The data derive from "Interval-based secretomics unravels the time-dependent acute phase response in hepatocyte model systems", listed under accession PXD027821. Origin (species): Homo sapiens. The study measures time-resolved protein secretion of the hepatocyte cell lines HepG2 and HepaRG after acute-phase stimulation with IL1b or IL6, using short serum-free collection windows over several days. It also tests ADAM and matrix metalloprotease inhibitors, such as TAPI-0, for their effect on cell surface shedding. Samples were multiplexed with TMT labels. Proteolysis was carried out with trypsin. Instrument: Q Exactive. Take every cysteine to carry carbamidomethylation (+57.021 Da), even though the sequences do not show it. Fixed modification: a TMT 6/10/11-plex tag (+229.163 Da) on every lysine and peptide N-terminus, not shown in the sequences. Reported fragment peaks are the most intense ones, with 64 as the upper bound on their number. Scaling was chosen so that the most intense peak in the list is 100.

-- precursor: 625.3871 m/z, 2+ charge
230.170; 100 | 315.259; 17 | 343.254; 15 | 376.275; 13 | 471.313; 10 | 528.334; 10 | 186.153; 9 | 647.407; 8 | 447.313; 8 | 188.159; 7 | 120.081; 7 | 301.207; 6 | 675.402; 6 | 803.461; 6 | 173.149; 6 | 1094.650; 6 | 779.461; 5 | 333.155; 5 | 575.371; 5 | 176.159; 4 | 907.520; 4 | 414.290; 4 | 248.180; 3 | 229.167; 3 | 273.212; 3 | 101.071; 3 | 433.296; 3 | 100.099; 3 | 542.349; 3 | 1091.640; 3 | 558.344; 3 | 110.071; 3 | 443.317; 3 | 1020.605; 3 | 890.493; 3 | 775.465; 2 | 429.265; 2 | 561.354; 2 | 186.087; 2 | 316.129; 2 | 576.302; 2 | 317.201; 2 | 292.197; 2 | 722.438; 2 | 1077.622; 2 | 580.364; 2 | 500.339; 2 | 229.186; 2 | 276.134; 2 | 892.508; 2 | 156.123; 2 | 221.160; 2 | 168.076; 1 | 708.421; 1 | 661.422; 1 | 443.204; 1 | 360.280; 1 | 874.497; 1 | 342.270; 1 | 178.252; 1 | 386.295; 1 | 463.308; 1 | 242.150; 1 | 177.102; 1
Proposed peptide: IQGFQAK [0.99]
Mods: only the fixed ones
Molecular formula: C52[13C]8H98N12[15N]2O14
Mass error: +0.0 ppm
Matched intensity: 69%
Protein match: Tripartite motif-containing protein 26 (TRIM26, Q12899)
Taxon: Homo sapiens
Neutral mass: 1248.760 Da
Residues whose order the peaks leave open: none
Matched peaks:
230.170; 100 = intact tag | 315.259; 17 = a1 | 343.254; 15 = b1 | 376.275; 13 = y1 | 471.313; 10 = b2 | 528.334; 10 = b3 | 186.153; 9 = ? | 647.407; 8 = a4 | 447.313; 8 = y2 | 188.159; 7 = ? | 120.081; 7 = imm. F | 301.207; 6 = ? | 675.402; 6 = b4 | 803.461; 6 = b5 | 173.149; 6 = ? | 1094.650; 6 = ? | 779.461; 5 = y5 | 333.155; 5 = QGF internal | 575.371; 5 = y3 | 176.159; 4 = ? | 907.520; 4 = y6 | 414.290; 4 = ? | 248.180; 3 = ? | 229.167; 3 = ? | 273.212; 3 = ? | 101.071; 3 = imm. Q | 433.296; 3 = ? | 100.099; 3 = ? | 542.349; 3 = ? | 1091.640; 3 = ? | 558.344; 3 = y3-NH3 | 110.071; 3 = ? | 443.317; 3 = a2 | 1020.605; 3 = ? | 890.493; 3 = y6-NH3 | 775.465; 2 = a5 | 429.265; 2 = ? | 561.354; 2 = ? | 186.087; 2 = ? | 316.129; 2 = ? | 576.302; 2 = ? | 317.201; 2 = ? | 292.197; 2 = ? | 722.438; 2 = y4 | 1077.622; 2 = ? | 580.364; 2 = ? | 500.339; 2 = a3 | 229.186; 2 = ? | 276.134; 2 = ? | 892.508; 2 = ? | 156.123; 2 = ? | 221.160; 2 = ? | 168.076; 1 = ? | 708.421; 1 = ? | 661.422; 1 = ? | 443.204; 1 = ? | 360.280; 1 = ? | 874.497; 1 = b6 | 342.270; 1 = ? | 178.252; 1 = ? | 386.295; 1 = ? | 463.308; 1 = ? | 242.150; 1 = ? | 177.102; 1 = ?